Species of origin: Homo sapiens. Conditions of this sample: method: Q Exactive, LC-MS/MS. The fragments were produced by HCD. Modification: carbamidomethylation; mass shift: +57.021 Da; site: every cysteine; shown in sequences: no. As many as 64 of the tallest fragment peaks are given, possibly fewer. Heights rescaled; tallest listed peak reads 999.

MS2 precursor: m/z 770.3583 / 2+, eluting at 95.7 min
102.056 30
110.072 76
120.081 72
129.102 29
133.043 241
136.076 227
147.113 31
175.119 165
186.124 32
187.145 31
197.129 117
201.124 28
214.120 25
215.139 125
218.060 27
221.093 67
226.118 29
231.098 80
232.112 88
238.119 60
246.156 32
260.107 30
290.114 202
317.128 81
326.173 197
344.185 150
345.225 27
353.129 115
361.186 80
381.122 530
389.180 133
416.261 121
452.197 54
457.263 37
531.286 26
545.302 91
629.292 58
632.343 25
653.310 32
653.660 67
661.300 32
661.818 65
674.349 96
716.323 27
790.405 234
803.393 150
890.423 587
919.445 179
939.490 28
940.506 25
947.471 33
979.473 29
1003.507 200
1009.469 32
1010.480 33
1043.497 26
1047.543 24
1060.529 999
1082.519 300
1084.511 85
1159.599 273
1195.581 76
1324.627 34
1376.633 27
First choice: YGCVGLSEEEAVAR
Est. probability: 99%
Modified residues: only the fixed ones
Chemical formula: C64H102N18O24S
Calculated monoisotopic mass: 1538.7035 Da
Precursor mass error: -0.9 ppm
Source protein: Thioredoxin reductase 2, mitochondrial (TXNRD2, Q9NNW7)
Location: 405-418
Organism: Homo sapiens
Measured neutral mass: 1538.702 Da
Residues whose order the peaks leave open: none
Annotated peaks:
imm E: 102.056
imm C(cam): 133.043
imm Y: 136.076
y1: 175.119
int LS: 201.124
int GC: 218.060
b2: 221.093
int CV-CO: 232.112
y2: 246.156
int CV: 260.107
int GCV: 317.128
y3: 345.225
a3: 353.129
b3: 381.122
y4: 416.261
y5: 545.302
y6: 674.349
y7: 803.393
y8: 890.423
y9: 1003.507
y10-NH3: 1043.497
y10: 1060.529
y11: 1159.599
y13: 1376.633